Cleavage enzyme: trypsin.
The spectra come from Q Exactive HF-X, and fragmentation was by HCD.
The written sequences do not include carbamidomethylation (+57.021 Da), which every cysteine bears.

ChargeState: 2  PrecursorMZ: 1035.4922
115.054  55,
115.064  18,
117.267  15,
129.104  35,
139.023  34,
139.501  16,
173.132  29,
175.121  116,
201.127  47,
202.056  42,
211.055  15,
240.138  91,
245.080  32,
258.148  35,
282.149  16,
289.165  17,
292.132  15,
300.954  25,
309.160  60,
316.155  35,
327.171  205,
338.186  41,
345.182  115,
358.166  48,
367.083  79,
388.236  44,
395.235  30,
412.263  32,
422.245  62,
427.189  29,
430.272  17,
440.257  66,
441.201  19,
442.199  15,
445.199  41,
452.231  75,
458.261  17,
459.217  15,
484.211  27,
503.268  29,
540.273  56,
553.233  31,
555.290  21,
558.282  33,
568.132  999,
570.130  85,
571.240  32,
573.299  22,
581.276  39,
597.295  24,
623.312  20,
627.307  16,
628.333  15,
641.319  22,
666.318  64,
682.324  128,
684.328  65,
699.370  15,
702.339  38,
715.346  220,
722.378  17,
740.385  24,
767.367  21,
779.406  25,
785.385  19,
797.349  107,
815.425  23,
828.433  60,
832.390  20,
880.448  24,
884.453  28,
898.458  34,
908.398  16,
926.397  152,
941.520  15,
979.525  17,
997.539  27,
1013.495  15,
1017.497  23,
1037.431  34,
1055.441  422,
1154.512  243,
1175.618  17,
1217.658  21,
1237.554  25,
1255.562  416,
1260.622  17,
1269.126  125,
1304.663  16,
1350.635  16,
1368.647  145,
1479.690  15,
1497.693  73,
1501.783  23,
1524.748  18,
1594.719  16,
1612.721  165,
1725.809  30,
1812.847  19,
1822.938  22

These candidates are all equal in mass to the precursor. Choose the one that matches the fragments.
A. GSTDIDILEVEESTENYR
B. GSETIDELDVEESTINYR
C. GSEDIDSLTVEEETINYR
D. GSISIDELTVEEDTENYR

D: GSISIDELTVEEDTENYR. Ion types: b and y; matched: 9 for A, 3 for B, 4 for C and 20 for D.

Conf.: 99%
Peak annotations: y(8) at 1055.441, y(10) at 1255.562, y(9) at 1154.512, b(4)-18 at 327.171, y(13) at 1612.721, y(7) at 926.397, y(11) at 1368.647, y(5) at 682.324, y(1) at 175.121, b(4) at 345.182, y(6) at 797.349, b(3)-18 at 240.138, y(3) at 452.231, y(12) at 1497.693, b(5)-18 at 440.257, b(7)-18 at 684.328, internal-IDE at 358.166, internal-SI at 201.127, y(2) at 338.186, internal-SIDE at 445.199, y(4) at 581.276, b(7) at 702.339, internal-SID at 316.155, b(3) at 258.148, y(8)-18 at 1037.431, b(9)-18 at 898.458, internal-DE at 245.080, y(14) at 1725.809, internal-SI-28 at 173.132, b(10)-18 at 997.539, y(10)-18 at 1237.554, b(8) at 815.425, b(6) at 573.299, b(6)-18 at 555.290, y(15) at 1812.847, y(13)-18 at 1594.719, y(11)-18 at 1350.635, y(12)-18 at 1479.690, internal-DELT at 459.217